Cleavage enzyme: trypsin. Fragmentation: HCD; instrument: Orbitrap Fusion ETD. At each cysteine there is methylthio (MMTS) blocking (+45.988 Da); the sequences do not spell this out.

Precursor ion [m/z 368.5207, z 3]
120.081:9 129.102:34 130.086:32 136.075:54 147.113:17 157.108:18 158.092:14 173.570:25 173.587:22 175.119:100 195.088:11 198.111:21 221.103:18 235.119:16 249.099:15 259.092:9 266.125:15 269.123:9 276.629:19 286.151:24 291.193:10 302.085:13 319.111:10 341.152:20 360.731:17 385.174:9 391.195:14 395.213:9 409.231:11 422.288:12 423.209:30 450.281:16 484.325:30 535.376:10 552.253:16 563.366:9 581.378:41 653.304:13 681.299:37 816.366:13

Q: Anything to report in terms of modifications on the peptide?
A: No, there is none to report.

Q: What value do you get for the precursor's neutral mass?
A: From (m/z − 1.00728) × 3 we get 1102.540 Da.

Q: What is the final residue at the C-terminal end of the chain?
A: K, that is, lysine.

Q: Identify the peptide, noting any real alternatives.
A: REHEEYLK (confidence 99%)

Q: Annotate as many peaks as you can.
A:
- 147.11: y1 +K
- 286.15: b2 +RE
- 423.21: b3 +H
- 552.25: b4 +E
- 276.63: b4(2+)
- 681.30: b5 +E
- 341.15: b5(2+)
- 129.10: y1-H2O
- 130.09: y1-NH3
- 269.12: b2-NH3
- 395.21: a3
- 653.30: a5
- 136.08: imm(Y)

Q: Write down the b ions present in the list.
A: b2, b3, b4 and b5.

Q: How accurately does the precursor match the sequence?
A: Compared with the calculated m/z (368.5209), the error amounts to -0.4 ppm.